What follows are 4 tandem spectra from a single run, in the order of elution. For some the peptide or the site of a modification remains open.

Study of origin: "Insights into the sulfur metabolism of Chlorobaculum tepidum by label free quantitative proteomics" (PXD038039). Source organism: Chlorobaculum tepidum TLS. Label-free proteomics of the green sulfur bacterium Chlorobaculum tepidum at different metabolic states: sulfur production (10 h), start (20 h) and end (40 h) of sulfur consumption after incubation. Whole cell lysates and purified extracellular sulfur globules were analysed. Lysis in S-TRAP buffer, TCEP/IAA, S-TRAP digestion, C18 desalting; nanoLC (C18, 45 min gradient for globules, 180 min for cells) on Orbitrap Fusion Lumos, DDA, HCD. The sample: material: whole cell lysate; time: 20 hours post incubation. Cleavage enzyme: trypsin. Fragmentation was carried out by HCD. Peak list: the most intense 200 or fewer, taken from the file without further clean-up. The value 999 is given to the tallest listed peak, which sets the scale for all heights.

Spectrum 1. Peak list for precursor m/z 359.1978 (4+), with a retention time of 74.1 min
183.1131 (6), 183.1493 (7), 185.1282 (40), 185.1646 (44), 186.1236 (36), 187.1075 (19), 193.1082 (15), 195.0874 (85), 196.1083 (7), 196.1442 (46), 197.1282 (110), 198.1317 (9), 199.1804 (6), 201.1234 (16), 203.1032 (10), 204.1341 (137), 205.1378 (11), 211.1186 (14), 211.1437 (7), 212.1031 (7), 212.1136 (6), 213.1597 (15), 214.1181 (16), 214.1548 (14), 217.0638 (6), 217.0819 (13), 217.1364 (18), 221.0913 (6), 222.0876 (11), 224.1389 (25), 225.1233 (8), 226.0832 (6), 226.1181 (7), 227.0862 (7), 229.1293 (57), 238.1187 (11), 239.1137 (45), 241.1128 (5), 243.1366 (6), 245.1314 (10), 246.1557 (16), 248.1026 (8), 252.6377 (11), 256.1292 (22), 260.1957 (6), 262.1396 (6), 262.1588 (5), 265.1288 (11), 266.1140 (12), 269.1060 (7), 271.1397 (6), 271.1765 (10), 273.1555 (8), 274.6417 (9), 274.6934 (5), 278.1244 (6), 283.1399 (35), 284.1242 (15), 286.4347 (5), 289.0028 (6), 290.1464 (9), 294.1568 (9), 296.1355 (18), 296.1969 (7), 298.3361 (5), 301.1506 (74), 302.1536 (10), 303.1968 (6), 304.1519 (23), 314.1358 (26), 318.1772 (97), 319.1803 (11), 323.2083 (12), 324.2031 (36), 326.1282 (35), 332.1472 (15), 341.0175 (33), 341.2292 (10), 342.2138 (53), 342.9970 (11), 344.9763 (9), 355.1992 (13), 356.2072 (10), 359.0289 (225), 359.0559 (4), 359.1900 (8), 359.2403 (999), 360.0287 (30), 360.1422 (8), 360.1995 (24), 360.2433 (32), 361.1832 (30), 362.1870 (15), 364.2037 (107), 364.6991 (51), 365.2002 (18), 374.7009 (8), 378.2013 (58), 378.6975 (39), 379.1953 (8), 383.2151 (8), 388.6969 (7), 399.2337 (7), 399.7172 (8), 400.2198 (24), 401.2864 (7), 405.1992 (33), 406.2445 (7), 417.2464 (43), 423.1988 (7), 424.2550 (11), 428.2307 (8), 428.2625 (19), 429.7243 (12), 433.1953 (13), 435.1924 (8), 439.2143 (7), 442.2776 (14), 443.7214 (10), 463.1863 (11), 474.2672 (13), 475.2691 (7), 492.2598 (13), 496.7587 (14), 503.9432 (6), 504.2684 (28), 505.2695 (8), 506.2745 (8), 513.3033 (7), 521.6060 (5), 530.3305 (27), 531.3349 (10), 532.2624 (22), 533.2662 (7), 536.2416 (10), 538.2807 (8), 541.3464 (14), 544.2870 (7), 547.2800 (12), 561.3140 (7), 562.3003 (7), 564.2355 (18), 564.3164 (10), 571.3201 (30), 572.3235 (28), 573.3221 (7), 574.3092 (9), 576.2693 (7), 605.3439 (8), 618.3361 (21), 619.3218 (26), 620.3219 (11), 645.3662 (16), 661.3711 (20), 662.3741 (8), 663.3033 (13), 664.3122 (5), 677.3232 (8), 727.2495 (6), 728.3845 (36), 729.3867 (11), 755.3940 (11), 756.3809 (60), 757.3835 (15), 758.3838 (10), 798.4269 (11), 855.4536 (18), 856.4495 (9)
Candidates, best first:
  QLVTHGHMLVNGK, 99%
Bonds covered: 9 of 12; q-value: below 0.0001; From protein: Small ribosomal subunit protein uS4 (rpsD, P59129); Observed mass: 1432.762 Da; Order taken from the database: Q1-V3, G12-K13
Marked peaks: [(204.1341, "y2"), (318.1772, "y3"), (301.1506, "y3-NH3"), (756.3809, "b7-NH3"), (378.2013, "b7-H2O 2+"), (417.2464, "y4"), (378.6975, "b7-NH3 2+"), (186.1236, "y2-H2O"), (326.1282, "int GHM"), (530.3305, "y5"), (619.3218, "b6-NH3"), (224.1389, "b2-H2O"), (400.2198, "y4-NH3"), (618.3361, "b6-H2O"), (661.3711, "y6"), (187.1075, "y2-NH3"), (296.1355, "int THG"), (855.4536, "y8"), (332.1472, "int HGH"), (757.3835, "b7-NH3 isotope"), (496.7587, "y9 2+"), (214.1548, "a2"), (433.1953, "int THGH"), (547.2800, "y10 2+"), (323.2083, "b3-H2O"), (755.3940, "b7-H2O"), (424.2550, "b4-H2O"), (798.4269, "y7"), (319.1803, "y3 isotope"), (463.1863, "int HGHM"), (205.1378, "y2 isotope"), (620.3219, "b6-NH3 isotope"), (531.3349, "y5 isotope"), (302.1536, "y3-NH3 isotope"), (758.3838, "b7-NH3 2nd isotope"), (443.7214, "b8-H2O 2+"), (856.4495, "y8 isotope"), (662.3741, "y6 isotope"), (399.7172, "y7 2+"), (225.1233, "b2-NH3"), (538.2807, "y10-H2O 2+"), (379.1953, "b7-NH3 2+ isotope"), (428.2307, "y8 2+"), (513.3033, "y5-NH3"), (439.2143, "int GHML"), (561.3140, "b5-H2O"), (399.2337, "y4-H2O"), (562.3003, "b5-NH3"), (278.1244, "int THG-H2O"), (271.1397, "int VNG")]

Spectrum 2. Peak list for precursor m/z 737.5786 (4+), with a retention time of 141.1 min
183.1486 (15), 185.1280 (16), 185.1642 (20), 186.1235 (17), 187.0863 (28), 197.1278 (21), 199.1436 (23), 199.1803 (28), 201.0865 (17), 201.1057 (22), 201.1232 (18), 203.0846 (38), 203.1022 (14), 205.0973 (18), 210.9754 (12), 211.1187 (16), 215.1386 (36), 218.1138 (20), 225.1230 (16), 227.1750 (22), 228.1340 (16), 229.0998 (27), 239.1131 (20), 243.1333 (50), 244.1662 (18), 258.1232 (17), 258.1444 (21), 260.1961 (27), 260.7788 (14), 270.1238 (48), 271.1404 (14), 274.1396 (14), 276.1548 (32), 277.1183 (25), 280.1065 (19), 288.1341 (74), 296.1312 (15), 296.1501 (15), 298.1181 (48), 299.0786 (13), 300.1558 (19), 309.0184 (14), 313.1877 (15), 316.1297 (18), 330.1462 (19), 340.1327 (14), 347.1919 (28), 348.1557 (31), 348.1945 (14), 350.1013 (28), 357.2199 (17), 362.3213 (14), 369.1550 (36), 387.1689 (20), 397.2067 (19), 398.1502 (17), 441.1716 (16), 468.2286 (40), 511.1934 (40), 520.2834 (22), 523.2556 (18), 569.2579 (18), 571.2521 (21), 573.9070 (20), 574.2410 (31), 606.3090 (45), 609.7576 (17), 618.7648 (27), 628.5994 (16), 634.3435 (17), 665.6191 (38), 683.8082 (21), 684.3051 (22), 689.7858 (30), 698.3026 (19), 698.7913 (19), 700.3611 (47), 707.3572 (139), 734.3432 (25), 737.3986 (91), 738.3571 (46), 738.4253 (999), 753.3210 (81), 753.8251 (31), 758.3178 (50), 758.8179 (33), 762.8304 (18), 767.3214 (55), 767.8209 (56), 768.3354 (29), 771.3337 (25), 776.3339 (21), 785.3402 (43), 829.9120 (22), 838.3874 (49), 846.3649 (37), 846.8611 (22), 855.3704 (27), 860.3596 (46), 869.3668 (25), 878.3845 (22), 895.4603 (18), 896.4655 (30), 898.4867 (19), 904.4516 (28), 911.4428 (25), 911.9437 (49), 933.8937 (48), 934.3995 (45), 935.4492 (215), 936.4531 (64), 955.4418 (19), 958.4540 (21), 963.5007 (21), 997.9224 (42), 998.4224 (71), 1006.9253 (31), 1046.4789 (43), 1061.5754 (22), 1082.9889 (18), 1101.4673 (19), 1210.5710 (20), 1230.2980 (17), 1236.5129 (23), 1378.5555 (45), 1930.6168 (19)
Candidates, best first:
  EWAMEHGATHYTHWFQPMTGTTAEK, 90%
Bonds covered: 10 of 24; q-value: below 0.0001; From protein: Glutamine synthetase (glnA, Q8KCK4); Observed mass: 2946.285 Da; Order taken from the database: E1-W2, M4-H13, F15-Q16, G20-T22, E24-K25
Marked peaks: [(935.4492, "y9"), (707.3572, "y7"), (288.1341, "a2"), (998.4224, "b16-NH3 2+"), (936.4531, "y9 isotope"), (767.8209, "b13-H2O 2+ isotope"), (767.3214, "b13-H2O 2+"), (838.3874, "y8"), (298.1181, "b2-H2O"), (933.8937, "b15-H2O 2+"), (860.3596, "b14-H2O 2+"), (606.3090, "y6"), (934.3995, "b15-H2O 2+ isotope"), (1046.4789, "y10-NH3"), (997.9224, "b16-H2O 2+"), (468.2286, "y9 2+"), (369.1550, "b3-H2O"), (276.1548, "y2"), (1006.9253, "b16 2+"), (347.1919, "y3"), (869.3668, "b14 2+"), (258.1444, "y2-H2O"), (776.3339, "b13 2+"), (1210.5710, "y11"), (387.1689, "b3"), (698.7913, "b12-H2O 2+"), (330.1462, "int PMT"), (523.2556, "y10-H2O 2+"), (316.1297, "b2"), (398.1502, "int MEH"), (348.1945, "y3 isotope"), (274.1396, "int TTA")]

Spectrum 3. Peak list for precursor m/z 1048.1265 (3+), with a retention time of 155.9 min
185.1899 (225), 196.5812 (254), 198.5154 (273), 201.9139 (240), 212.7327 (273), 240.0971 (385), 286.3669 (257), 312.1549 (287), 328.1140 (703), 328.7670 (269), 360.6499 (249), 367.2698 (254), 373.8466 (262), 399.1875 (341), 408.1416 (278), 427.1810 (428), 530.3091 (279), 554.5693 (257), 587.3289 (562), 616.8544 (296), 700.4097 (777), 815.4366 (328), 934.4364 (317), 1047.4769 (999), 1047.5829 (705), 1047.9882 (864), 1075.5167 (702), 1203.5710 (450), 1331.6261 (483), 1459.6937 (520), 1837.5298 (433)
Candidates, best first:
  YDEISEEMM[Oxidation]PDDVLQQQMEDLGQQVR, 45%
  YDEISEEM[Oxidation]MPDDVLQQQMEDLGQQVR, 40%
From protein: C4-type zinc ribbon domain-containing protein (CT1375, Q8KCN8); Observed mass: 3141.358 Da
Marked peaks under the best match: [(700.4097, "y6"), (328.1140, "int PDD"), (1075.5167, "y9"), (587.3289, "y5"), (1459.6937, "y12"), (1331.6261, "y11"), (1203.5710, "y10"), (427.1810, "int PDDV"), (815.4366, "y7"), (530.3091, "y4"), (408.1416, "b3")]

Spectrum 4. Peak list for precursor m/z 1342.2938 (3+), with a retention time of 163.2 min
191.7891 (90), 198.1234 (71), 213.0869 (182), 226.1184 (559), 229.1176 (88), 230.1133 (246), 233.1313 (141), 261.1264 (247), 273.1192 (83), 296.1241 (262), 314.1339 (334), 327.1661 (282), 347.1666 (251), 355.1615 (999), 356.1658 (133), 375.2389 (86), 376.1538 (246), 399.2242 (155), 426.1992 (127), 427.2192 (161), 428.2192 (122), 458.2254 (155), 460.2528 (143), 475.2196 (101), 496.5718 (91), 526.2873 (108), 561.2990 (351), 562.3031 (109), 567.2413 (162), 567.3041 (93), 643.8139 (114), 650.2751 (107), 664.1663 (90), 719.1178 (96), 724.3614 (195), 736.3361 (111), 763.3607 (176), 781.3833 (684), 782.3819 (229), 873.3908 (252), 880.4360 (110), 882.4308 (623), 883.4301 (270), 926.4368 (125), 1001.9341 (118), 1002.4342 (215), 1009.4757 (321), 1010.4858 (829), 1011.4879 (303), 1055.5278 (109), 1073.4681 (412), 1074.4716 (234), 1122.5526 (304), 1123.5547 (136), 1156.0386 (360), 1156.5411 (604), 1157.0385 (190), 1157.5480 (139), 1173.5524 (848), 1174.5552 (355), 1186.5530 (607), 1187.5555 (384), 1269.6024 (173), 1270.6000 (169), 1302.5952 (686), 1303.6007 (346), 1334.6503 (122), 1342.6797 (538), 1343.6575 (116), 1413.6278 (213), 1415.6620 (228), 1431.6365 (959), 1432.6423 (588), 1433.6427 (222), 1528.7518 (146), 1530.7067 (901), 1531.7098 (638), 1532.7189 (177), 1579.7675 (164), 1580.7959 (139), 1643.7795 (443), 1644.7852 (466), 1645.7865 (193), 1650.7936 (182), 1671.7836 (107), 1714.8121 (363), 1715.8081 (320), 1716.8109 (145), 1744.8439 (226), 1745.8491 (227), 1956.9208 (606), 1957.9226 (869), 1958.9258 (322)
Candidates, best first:
  M[Oxidation]LDVNFHEAITQIDAPGAEPDTIVEEYQTGYTLGDR, 99%
Bonds covered: 25 of 35; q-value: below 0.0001; From protein: Protein GrpE (grpE, Q8KCD7); Observed mass: 4023.860 Da; Order taken from the database: M1-L2, N5-F6, T11-Q12, P16-E19, P20-D21, T22-I23, G34-R36
Marked peaks: [(355.1615, "int PGAE"), (1431.6365, "y12"), (1530.7067, "y13"), (1957.9226, "y17 isotope"), (1173.5524, "y10"), (1010.4858, "y9"), (1302.5952, "y11"), (781.3833, "y7"), (1531.7098, "y13 isotope"), (882.4308, "y8"), (1186.5530, "b10"), (1956.9208, "y17"), (1156.5411, "y21 2+ isotope"), (1432.6423, "y12 isotope"), (226.1184, "int APG"), (1644.7852, "b14 isotope"), (1643.7795, "b14"), (1073.4681, "b9"), (1187.5555, "b10 isotope"), (1714.8121, "b15"), (1156.0386, "y21 2+"), (1174.5552, "y10 isotope"), (561.2990, "y5"), (1303.6007, "y11 isotope"), (314.1339, "int PDT"), (1958.9258, "y17 2nd isotope"), (1009.4757, "b9-CH4SO"), (1715.8081, "b15 isotope"), (1122.5526, "b10-CH4SO"), (1011.4879, "y9 isotope"), (883.4301, "y8 isotope"), (296.1241, "int PDT-H2O"), (873.3908, "b7"), (347.1666, "y3"), (261.1264, "b2"), (230.1133, "int TQ"), (376.1538, "b3"), (1074.4716, "b9 isotope"), (782.3819, "y7 isotope"), (1415.6620, "b12"), (1745.8491, "y15 isotope"), (1744.8439, "y15"), (1433.6427, "y12 2nd isotope"), (1002.4342, "b8"), (1413.6278, "y12-H2O"), (724.3614, "y6"), (1645.7865, "b14 2nd isotope"), (1157.0385, "y21 2+ 2nd isotope"), (213.0869, "int PD"), (1532.7189, "y13 2nd isotope"), (1269.6024, "b11-H2O"), (1270.6000, "b11-H2O isotope"), (1579.7675, "b14-CH4SO"), (567.2413, "int PGAEPD"), (427.2192, "int PDTI"), (458.2254, "int TQID"), (1528.7518, "b13"), (1716.8109, "b15 2nd isotope"), (460.2528, "y4"), (233.1313, "a2"), (1157.5480, "y21 2+ 3rd isotope"), (1123.5547, "b10-CH4SO isotope"), (356.1658, "int PGAE isotope"), (926.4368, "b17-NH3 2+"), (736.3361, "b6"), (562.3031, "y5 isotope"), (526.2873, "int PDTIV"), (475.2196, "b4"), (229.1176, "int LD"), (273.1192, "y2-NH3")]